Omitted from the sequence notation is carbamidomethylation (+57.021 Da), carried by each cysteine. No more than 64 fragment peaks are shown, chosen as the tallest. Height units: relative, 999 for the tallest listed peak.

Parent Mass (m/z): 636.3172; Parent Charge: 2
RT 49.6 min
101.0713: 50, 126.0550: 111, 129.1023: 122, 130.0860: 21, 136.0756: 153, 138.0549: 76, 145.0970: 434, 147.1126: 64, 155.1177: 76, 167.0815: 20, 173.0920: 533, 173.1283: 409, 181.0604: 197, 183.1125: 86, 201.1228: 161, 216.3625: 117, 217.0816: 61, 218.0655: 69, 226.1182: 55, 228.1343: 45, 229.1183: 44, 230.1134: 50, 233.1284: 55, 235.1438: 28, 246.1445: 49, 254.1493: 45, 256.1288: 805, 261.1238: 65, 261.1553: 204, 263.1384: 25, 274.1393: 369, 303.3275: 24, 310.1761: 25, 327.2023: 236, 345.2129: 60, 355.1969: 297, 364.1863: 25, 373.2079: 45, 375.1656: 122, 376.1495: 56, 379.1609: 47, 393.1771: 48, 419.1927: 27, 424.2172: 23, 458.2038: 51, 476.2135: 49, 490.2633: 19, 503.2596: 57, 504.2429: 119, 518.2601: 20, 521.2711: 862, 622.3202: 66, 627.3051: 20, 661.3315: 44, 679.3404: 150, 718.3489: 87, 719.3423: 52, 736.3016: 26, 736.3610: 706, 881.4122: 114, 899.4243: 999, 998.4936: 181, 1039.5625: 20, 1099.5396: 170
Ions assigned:
mz,ion
147.11,y1 +K
261.16,y2 +N
424.22,y3 +Y
521.27,y4 +P
622.32,y5 +T
679.34,y6 +G
736.36,y7 +G
899.42,y8 +Y
998.49,y9 +V
1099.54,y10 +T
173.09,b2 +TA
274.14,b3 +T
373.21,b4 +V
129.10,y1-H2O
130.09,y1-NH3
503.26,y4-H2O
504.24,y4-NH3
661.33,y6-H2O
718.35,y7-H2O
881.41,y8-H2O
256.13,b3-H2O
355.20,b4-H2O
518.26,b5-H2O
145.10,a2
246.14,a3
345.21,a4
627.31,prec-H2O^2+
173.13,internal TV-CO
183.11,internal TV-H2O
201.12,internal TV
233.13,internal PY-CO
235.14,internal VY-CO
261.12,internal PY
263.14,internal VY
364.19,internal TVY
375.17,internal PYN
379.16,internal YGGT
419.19,internal GTPY
476.21,internal TPYN
136.08,immonium Y
Candidate: TATVYGGTPYNK, high, 99%
Error: +0.4 ppm | Explained intensity: 83%

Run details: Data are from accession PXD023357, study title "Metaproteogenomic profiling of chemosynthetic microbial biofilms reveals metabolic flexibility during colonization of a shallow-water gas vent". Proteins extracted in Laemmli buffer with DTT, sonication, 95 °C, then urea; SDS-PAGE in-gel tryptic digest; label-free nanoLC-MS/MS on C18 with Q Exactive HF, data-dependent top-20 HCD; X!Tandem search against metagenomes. Experimental condition: organism: microbial mat metagenome (Epsilon- and Gammaproteobacteria); material: filamentous microbial biofilm; setting: shallow-water marine gas vent, about 3 m depth; extract: total protein, Laemmli buffer and urea, in-gel trypsin digest; method: label-free nanoLC-MS/MS, C18, Q Exactive HF, data-dependent acquisition. Digestion enzyme: trypsin.